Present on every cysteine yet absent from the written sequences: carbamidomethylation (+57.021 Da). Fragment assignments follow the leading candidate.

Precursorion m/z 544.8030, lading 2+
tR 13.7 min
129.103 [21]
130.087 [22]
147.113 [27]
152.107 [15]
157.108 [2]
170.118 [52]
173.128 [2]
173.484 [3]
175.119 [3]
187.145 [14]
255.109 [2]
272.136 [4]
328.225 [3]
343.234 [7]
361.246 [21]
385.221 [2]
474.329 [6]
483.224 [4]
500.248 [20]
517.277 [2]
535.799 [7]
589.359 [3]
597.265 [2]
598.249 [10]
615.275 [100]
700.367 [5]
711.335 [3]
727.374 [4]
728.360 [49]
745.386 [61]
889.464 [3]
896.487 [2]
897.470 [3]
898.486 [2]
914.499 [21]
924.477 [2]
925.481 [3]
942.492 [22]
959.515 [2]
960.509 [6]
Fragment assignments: y1 +K 147.11 | y2 +K[+86.0368] 361.25 | y3 +L 474.33 | y4 +D 589.36 | b2 +RD 272.14 | b3 +L 385.22 | b4 +D 500.25 | b5 +D 615.28 | b6 +L 728.36 | b7 +K[+86.0368] 942.49 | y1-18 129.10 | y1-17 130.09 | y2-18 343.23 | b2-17 255.11 | b4-17 483.22 | b5-18 597.27 | b5-17 598.25 | b6-17 711.34 | b7-18 924.48 | a6 700.37 | a7 914.50 | p-18^2 535.80 | internal LK[+86.0368] 328.23
Possible identities: {"RDLDDLK[+86.0368]K": "high, 90%"}
PTMs: hydroxyisobutyrylation on K7; Monoisotopic mass: 1087.5873 Da; Precursor mass error: +3.8 ppm; Bond coverage: 6 of 7

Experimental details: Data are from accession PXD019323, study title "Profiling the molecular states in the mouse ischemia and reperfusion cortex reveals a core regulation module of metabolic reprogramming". Sample: Mus musculus. The enzyme used for digestion was trypsin. Spectra from Q Exactive Plus, fragmentation method HCD.